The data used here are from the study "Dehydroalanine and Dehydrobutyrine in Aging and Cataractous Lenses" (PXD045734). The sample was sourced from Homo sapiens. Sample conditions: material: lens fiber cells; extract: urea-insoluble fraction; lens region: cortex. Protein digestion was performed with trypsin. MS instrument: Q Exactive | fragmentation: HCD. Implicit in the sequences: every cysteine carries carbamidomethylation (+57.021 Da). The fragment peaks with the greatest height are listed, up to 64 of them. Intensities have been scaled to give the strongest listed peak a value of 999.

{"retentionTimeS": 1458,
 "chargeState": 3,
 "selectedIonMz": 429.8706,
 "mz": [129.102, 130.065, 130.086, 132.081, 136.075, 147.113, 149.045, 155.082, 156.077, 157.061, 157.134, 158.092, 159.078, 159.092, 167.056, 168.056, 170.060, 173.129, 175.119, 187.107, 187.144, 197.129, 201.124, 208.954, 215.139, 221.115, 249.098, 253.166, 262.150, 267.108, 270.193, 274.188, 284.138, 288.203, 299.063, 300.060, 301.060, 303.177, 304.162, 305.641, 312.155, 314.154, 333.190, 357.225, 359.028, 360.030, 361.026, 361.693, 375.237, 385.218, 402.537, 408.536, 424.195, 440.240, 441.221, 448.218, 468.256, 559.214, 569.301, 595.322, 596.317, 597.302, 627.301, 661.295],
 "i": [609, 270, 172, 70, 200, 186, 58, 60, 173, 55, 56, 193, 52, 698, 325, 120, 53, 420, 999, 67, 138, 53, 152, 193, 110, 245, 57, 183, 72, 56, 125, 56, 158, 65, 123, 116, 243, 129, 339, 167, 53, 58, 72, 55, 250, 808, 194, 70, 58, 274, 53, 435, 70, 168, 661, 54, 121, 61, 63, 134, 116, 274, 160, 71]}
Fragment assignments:
158.092	y1-17
159.092	immonium W
175.119	y1
221.115	y3^2+
253.166	b2-17
270.193	b2
304.162	y2
305.641	y4-17^2+
314.154	y4^2+
357.225	a3
385.218	b3
408.536	p-64^3+
424.195	b6^2+
441.221	y3
468.256	b4-64
597.302	b5-64
627.301	y4
661.295	b5
Top hit: IRDM[Oxidation]Q[Deamidated]WHQ[Deamidated]R
Conf.: 95%
Other candidates: none
Modifications: oxidation on M4, deamidation on Q5 and deamidation on Q8
Chemical formula: C54H82N18O17S
Calculated monoisotopic mass: 1286.5826 Da
Matched intensity: 43%
Bond coverage: 6 of 8
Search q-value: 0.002
Taxon: Homo sapiens
Measured neutral mass: 1286.590 Da